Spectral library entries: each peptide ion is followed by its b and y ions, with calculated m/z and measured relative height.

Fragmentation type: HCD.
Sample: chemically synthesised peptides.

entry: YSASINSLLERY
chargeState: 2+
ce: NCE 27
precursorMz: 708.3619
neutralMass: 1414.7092
mz: [182.081, 251.103, 322.140, 338.182, 409.172, 467.225, 522.256, 580.309, 583.314, 617.825, 626.830, 636.299, 693.393, 723.331, 780.425, 836.415, 894.468, 949.499, 1007.552, 1078.542, 1094.584, 1165.621, 1234.643, 1252.653]
relInt: [1, 24, 4, 11, 13, 16, 4, 25, 5, 8, 3, 2, 16, 2, 32, 1, 100, 1, 32, 1, 49, 43, 3, 19]
annotation: ["y1", "b2", "b3", "y2", "b4", "y3", "b5", "y4", "y10²⁺", "b11²⁺", "y11²⁺", "b6", "y5", "b7", "y6", "b8", "y7", "b9", "y8", "b10", "y9", "y10", "b11", "y11"]

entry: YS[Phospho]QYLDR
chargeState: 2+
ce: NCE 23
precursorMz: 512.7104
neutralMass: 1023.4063
mz: [175.119, 290.146, 331.069, 347.680, 403.230, 459.128, 566.293, 622.191, 694.352, 735.275, 850.302, 861.350]
relInt: [35, 32, 27, 7, 56, 4, 100, 4, 55, 3, 3, 42]
annotation: ["y1", "y2", "b2", "y5²⁺", "y3", "b3", "y4", "b4", "y5", "b5", "b6", "y6"]

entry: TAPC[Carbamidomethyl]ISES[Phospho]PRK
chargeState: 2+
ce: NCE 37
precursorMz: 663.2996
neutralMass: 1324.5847
mz: [147.113, 173.092, 400.267, 567.265, 577.257, 783.340, 896.424, 1153.507]
relInt: [70, 27, 100, 13, 21, 33, 27, 10]
annotation: ["y1", "b2", "y3", "y4", "y9²⁺", "y6", "y7", "y9"]

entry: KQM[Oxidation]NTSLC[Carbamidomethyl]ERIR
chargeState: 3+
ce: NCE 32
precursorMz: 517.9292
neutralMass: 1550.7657
mz: [175.119, 222.656, 257.161, 288.203, 367.192, 423.734, 444.304, 467.250, 574.796, 632.792, 648.313, 689.334, 706.319, 712.343, 733.377]
relInt: [30, 12, 9, 3, 3, 6, 6, 27, 58, 6, 88, 3, 6, 100, 6]
annotation: ["y1", "y3²⁺", "b2", "y2", "y5²⁺", "y6²⁺", "y3", "y7²⁺", "y9²⁺", "b10²⁺", "y10²⁺", "b11²⁺", "b6", "y11²⁺", "y5"]

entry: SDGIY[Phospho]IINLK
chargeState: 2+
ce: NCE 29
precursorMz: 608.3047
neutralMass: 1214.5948
mz: [147.113, 203.066, 260.088, 374.240, 478.764, 487.324, 507.275, 600.408, 616.201, 843.438, 956.522, 1013.543]
relInt: [8, 12, 23, 14, 17, 12, 32, 13, 4, 100, 4, 15]
annotation: ["y1", "b2", "b3", "y3", "y7²⁺", "y4", "y8²⁺", "y5", "b5", "y6", "y7", "y8"]